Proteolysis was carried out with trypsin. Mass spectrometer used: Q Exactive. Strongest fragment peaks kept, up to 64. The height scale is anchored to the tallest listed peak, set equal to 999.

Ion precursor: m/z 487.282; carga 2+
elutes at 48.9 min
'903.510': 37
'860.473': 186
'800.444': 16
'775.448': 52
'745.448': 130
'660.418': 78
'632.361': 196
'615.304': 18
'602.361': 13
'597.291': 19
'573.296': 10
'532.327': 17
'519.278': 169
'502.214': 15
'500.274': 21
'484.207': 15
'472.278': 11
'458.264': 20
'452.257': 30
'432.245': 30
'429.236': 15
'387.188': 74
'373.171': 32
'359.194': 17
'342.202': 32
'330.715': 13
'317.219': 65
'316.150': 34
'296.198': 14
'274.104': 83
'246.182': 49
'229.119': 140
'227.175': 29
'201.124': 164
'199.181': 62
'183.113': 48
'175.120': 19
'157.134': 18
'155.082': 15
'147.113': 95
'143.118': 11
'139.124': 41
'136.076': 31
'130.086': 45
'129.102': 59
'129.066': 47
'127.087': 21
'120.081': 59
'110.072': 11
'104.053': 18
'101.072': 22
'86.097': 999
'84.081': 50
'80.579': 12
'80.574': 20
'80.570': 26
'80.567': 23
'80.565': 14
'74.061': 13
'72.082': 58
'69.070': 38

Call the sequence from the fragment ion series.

A precursor at m/z 487.282 with charge 2+ means a neutral mass of 972.549 Da.

Starting from water plus a proton (19.018), the y series reads from the C-terminus:
y1 147.113: +128.095 = K
y2 246.182: +99.069 = V
y3 317.219: +71.037 = A
y4 432.245: +115.026 = D
y5 519.278: +87.033 = S
y6 632.361: +113.083 = L/I
y7 745.448: +113.087 = L/I
y8 860.473: +115.025 = D
Taking the last y ion from MH+ leaves 113.08 = L/I

Reading the b ions from the N-terminus, with a proton (1.007) as the start:
b2 229.119: +228.112 = a gap, perhaps D + L/I, or E + V, or M + P
b3 342.202: +113.083 = L/I

With a calculated mass of 972.549 Da, IDILSDAVK is the matched peptide. The steps do not tell L from I, so the letters chosen there are not shown by the ladders.

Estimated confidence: secure
Peak labels: 147.113 y1+ | 246.182 y2+ | 317.219 y3+ | 432.245 y4+ | 519.278 y5+ | 632.361 y6+ | 745.448 y7+ | 860.473 y8+ | 229.119 b2+ | 342.202 b3+ | 129.102 y1-H2O+ | 130.086 y1-NH3+ | 201.124 a2+ | 199.181 internal IL-CO | 227.175 internal IL | 274.104 internal SDA | 316.150 internal LSD | 373.171 internal SDAV | 387.188 internal LSDA | 429.236 internal DILS | 72.082 imm. V | 84.081 imm. K-NH3 | 86.097 imm. L/I